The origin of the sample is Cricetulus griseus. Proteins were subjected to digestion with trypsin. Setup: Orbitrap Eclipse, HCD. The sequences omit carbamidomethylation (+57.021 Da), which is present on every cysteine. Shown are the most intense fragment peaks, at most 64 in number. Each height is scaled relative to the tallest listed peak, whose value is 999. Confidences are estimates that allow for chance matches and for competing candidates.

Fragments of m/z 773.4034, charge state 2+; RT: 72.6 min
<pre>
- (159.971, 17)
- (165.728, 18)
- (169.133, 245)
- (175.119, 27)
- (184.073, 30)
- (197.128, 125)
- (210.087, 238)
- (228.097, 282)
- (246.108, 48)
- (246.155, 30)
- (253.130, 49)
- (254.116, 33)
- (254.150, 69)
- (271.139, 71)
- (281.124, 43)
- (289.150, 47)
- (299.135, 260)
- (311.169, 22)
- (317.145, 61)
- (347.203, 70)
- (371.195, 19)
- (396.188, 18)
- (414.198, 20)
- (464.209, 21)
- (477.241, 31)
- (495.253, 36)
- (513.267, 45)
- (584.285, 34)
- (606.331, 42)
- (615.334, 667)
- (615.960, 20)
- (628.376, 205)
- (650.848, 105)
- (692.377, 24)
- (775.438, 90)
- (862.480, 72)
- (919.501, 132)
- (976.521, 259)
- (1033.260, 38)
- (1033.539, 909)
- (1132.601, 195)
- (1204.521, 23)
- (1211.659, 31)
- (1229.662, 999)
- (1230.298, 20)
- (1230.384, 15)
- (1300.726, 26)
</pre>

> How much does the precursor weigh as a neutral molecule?
1544.792 Da, i.e. (m/z − 1.00728) × 2.

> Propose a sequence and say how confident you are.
{"GSTAPVGGGSFPAITAR": "99%"}

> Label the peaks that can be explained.
int. PV-CO	169.133
y1	175.119
int. PV	197.128
b3-H2O	228.097
b3	246.108
y2	246.155
int. PVG	254.150
int. VGGG	271.139
a4	289.150
b4-H2O	299.135
int. PVGG	311.169
b4	317.145
y3	347.203
b5-H2O	396.188
b5	414.198
b6-H2O	495.253
b6	513.267
y13-H2O 2+	606.331
y13 2+	615.334
y6	628.376
y14 2+	650.848
y15-H2O 2+	692.377
y7	775.438
y8	862.480
y9	919.501
y10	976.521
y11	1033.539
y12	1132.601
y13-H2O	1211.659
y13	1229.662

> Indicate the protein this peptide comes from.
Protein disulfide-isomerase A6 (Pdia6, A0A8C2MCQ6), residues 398 to 414 (shared; other genes: 1).

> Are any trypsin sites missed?
No, none.

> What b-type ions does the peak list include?
b3, b4, b5 and b6.

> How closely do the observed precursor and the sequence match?
Error in ppm: -1.6 (calculated m/z 773.4046).